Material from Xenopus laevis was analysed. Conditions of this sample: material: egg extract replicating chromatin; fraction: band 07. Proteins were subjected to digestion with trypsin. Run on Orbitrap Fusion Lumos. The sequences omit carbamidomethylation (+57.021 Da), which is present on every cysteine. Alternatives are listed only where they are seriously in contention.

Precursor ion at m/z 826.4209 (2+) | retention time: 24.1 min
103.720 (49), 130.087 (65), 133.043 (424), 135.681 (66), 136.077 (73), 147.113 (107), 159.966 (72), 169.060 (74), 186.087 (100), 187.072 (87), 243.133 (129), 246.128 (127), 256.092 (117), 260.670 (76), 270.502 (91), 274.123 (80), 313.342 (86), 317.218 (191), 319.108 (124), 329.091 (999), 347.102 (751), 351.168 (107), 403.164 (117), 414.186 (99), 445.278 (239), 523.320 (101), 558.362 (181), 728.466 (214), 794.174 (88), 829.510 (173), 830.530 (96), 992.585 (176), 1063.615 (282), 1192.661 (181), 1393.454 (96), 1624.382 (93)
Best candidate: EGCIEAYTGIIQGLK
Confidence: low
Competing matches: EGCLEAYTGIIQGLK - low
The sequence fits with Ile and with Leu.
Annotated peaks (best match): 329.091 b(3)-H2O, 347.102 b(3), 133.043 C(cam) immonium, 1063.615 y(10), 445.278 y(4), 728.466 y(7), 317.218 y(3), 1192.661 y(11), 558.362 y(5), 992.585 y(9), 829.510 y(8), 243.133 IE internal, 246.128 CI-CO internal, 319.108 a(3), 403.164 CIE internal, 147.113 y(1), 186.087 QG internal, 187.072 b(2), 274.123 CI internal, 169.060 b(2)-H2O, 136.077 Y immonium, 130.087 y(1)-NH3